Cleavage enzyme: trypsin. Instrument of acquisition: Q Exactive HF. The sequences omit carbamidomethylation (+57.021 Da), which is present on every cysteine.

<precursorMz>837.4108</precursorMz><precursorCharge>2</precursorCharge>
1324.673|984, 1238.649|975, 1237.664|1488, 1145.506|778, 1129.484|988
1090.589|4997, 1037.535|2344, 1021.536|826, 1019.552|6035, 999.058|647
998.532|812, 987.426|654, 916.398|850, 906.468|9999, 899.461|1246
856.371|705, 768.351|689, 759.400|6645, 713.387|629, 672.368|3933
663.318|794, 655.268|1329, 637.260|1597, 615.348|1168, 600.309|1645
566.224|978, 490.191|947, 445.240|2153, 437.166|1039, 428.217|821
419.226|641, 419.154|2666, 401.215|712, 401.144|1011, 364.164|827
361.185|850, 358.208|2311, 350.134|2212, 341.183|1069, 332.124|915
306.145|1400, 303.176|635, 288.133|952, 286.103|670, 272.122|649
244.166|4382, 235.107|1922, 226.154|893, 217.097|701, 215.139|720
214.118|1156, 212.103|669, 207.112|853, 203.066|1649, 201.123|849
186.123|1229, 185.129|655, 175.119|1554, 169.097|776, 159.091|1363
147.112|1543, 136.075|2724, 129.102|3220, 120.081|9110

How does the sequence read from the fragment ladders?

Precursor: m/z 837.4108; charge: 2+; neutral mass: 1672.807 Da.

y ions in order from the C-terminus, measured from water plus a proton (19.018):
y1 147.112: +128.094 = K
y2 244.166: +97.054 = P
y3 358.208: +114.042 = N
y4 445.240: +87.032 = S
y6 615.348: +170.108 = a gap consistent with A + V, or G + L/I
y7 672.368: +57.020 = G
y8 759.400: +87.032 = S
y9 906.468: +147.068 = F
y10 1019.552: +113.084 = L/I
y11 1090.589: +71.037 = A
y12 1237.664: +147.075 = F
Whole peptide (MH+) minus the last y ion: 436.15 = a gap (residues unknown)

We read the b series from the N-terminus, starting from a proton (1.007):
b2 203.066: +202.059 = a gap consistent with A + M, or D + S
b3 350.134: +147.068 = F
b4 437.166: +87.032 = S
b6 655.268: +218.102 = a gap consistent with A + F
b7 768.351: +113.083 = L/I

So far the sequence reads <202.059>FSFALFSG<170.108>SNPK, with masses in place of the unread parts. L = Leu or Ile.

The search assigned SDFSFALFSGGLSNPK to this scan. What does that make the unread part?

- SD: calculated 202.059, observed 202.059
- GL: calculated 170.106, observed 170.108
Its calculated mass is 1672.810 Da, and the precursor gives 1672.807.

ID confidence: 99%
Fragment assignments:
* 147.112 = y1
* 244.166 = y2
* 358.208 = y3
* 445.240 = y4
* 615.348 = y6
* 672.368 = y7
* 759.400 = y8
* 906.468 = y9
* 1019.552 = y10
* 1090.589 = y11
* 1237.664 = y12
* 203.066 = b2
* 350.134 = b3
* 437.166 = b4
* 655.268 = b6
* 768.351 = b7
* 129.102 = y1-18
* 226.154 = y2-18
* 341.183 = y3-17
* 428.217 = y4-17
* 332.124 = b3-18
* 419.154 = b4-18
* 566.224 = b5-18
* 637.260 = b6-18
* 185.129 = int AL
* 201.123 = int LS
* 207.112 = int FS-28
* 212.103 = int NP
* 217.097 = int FS-18
* 235.107 = int FS
* 288.133 = int SFA-18
* 306.145 = int SFA
* 419.226 = int SFAL
* 120.081 = immonium F